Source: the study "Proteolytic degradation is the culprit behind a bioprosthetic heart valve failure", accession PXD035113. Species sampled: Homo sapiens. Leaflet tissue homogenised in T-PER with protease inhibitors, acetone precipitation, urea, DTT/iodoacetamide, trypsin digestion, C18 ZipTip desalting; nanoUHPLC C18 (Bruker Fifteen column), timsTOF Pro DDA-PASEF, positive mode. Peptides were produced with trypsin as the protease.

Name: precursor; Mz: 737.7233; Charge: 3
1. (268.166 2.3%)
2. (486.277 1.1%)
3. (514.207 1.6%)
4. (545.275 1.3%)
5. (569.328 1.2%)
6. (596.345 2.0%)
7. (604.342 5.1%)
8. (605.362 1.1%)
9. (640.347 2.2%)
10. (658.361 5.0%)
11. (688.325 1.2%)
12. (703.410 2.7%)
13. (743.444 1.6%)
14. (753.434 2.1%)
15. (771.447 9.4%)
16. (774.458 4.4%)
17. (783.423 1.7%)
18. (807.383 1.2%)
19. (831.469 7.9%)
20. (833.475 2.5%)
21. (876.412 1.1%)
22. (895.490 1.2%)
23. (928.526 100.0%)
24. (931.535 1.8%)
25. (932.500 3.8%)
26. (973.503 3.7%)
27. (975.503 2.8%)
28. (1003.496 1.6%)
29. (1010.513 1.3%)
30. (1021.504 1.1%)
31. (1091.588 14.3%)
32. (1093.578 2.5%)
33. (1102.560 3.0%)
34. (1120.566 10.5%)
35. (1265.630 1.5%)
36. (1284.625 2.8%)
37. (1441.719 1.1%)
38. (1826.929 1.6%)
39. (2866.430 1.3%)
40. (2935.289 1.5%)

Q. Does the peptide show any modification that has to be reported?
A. Modified: yes (carbamidomethylation on C5).

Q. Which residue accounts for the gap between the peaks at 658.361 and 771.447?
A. A gap of 113.086 fits leucine or isoleucine (L/I), residue mass 113.084.

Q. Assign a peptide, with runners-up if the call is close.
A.
1) ATLVC(cam)LISDFYPGAVTVAWK [confident, 99%]

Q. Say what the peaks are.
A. b3-H2O 268.166 | y4-NH3 486.277 | b5 545.275 | y5 604.342 | b6-H2O 640.347 | b6 658.361 | y6 703.410 | a7 743.444 | b7-H2O 753.434 | b7 771.447 | y7 774.458 | y8 831.469 | y9 928.526 | b9 973.503 | y10 1091.588 | b10-H2O 1102.560 | b10 1120.566 | b11-H2O 1265.630 | y16 1826.929